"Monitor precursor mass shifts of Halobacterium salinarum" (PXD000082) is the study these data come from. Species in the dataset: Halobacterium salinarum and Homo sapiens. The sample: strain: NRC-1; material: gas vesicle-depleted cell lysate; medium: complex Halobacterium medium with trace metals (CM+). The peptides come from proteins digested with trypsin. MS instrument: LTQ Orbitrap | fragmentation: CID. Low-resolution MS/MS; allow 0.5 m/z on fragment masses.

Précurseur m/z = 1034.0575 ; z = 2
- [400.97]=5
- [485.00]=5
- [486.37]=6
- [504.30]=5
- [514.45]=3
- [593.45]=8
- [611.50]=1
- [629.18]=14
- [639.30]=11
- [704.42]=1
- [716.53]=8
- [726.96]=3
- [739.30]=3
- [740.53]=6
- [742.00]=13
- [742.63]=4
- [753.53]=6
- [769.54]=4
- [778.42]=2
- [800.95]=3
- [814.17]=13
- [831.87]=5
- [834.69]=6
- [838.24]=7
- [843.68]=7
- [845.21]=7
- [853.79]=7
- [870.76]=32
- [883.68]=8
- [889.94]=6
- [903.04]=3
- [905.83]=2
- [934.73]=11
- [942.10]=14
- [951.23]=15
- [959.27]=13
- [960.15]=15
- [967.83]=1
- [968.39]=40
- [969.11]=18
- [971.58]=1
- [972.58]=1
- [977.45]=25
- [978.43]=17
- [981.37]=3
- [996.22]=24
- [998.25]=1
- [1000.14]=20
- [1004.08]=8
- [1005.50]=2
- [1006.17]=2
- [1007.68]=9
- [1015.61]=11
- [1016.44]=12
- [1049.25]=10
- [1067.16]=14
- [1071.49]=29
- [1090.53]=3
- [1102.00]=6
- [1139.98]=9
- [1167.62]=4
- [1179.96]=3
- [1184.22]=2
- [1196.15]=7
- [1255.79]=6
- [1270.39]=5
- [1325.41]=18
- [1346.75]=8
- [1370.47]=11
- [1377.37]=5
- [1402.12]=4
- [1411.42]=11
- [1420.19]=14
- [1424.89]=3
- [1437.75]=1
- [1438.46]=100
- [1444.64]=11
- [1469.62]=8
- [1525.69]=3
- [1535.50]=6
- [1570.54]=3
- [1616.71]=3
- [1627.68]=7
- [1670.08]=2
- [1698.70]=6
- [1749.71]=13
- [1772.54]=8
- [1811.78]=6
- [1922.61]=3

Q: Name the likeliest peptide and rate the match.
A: LAALAGTVDALAEELPVDWL (99%)

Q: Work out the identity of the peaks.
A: b15 at 1438.46, y9 at 1071.49, b11 at 996.22, y8 at 1000.14, b14 at 1325.41, b12 at 1067.16, y5 at 629.18, y6 at 742.00, b18 at 1749.71, y12 at 1370.47, b12-H2O at 1049.25, y13 at 1469.62, y15 at 1627.68, b16 at 1535.50, y16 at 1698.70, y17 at 1811.78, b17-H2O at 1616.71, y14 at 1570.54, y10 at 1184.22

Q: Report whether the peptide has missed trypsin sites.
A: It has none.

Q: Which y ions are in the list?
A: y5, y6, y8, y9, y10, y12, y13, y14, y15, y16 and y17.